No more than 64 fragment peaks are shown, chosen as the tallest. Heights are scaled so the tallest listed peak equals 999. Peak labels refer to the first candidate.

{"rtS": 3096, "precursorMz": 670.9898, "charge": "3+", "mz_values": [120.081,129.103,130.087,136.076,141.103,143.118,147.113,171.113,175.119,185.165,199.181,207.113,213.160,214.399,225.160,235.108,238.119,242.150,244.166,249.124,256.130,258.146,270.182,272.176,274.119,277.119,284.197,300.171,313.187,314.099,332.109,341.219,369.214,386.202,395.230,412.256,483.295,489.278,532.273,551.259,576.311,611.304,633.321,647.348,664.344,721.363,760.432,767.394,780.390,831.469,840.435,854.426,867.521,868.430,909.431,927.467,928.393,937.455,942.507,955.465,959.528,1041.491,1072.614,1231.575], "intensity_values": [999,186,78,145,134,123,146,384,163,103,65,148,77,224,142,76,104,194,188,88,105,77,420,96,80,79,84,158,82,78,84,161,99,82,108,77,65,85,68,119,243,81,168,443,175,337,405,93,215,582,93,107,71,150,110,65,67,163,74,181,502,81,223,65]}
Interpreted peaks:
mz,ion
120.081,Imm-F
129.103,y1-H2O
130.087,y1-NH3
147.113,y1
258.146,y2-NH3
386.202,y3-NH3
532.273,y4
551.259,b5
633.321,y5
664.344,b6
721.363,b7
780.390,y6
840.435,a8
868.430,b8
909.431,y7
927.467,a9
937.455,b9-H2O
955.465,b9
1231.575,b11
ID: (pyro)-QREPGLGFSFEFTEQQK (0.99)
Molecular formula: C91H131N23O29
Calculated mass: 2009.9483 Da
Backbone bonds with an ion: 10 of 16
Protein's organism: Homo sapiens
Residues whose order the peaks leave open: Q1-G5, E14-Q16
Apparently also in the isolation window: ESDLPSAILQTSGVSEFTK (3+), giving b3 332.109, y3 395.230, y5 611.304, y7 767.394, y8 854.426

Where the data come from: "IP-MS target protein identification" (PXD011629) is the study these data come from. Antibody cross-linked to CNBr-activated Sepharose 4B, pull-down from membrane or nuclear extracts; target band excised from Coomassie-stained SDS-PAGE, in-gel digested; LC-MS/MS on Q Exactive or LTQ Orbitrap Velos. Enzymatic digestion was performed using trypsin. Ion dissociation was performed by HCD.